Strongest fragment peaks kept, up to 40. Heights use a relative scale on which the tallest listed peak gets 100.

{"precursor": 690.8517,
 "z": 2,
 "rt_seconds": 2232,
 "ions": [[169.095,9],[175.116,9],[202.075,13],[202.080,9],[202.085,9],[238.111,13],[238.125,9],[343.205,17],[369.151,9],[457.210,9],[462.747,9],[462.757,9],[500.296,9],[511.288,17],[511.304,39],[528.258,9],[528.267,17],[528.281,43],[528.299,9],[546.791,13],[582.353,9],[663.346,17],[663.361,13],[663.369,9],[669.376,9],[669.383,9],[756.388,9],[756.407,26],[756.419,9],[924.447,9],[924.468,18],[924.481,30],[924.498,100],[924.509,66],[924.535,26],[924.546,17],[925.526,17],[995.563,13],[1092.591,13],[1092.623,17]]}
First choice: SNSPAPASSAPAPAR
Chance of being right: 99%
Mods: none; Formula: C57H93N19O21; Precursor mass error: +6.9 ppm; Bond coverage: 8 of 14; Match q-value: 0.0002; From protein: Uncharacterized protein (CHLRE_10g436550v5, A0A2K3DA85); Protein positions: 256-270; Precursor neutral mass: 1379.689 Da; Stretches of unproven order: S1-N2, P4-A5, P6-A7, S9-A10, P11-A12, P13-A14
Assignments:
175.116,y1
343.205,y3
511.304,y5
669.376,y7
756.407,y8
924.498,y10
462.747,y10 2+
1092.591,y12
546.791,y12 2+
202.080,b2
457.210,b5

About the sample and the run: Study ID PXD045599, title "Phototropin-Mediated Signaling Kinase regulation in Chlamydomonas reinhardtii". organism=Chlamydomonas reinhardtii. Proteins were cut into peptides with trypsin. Data acquired on TripleTOF 5600.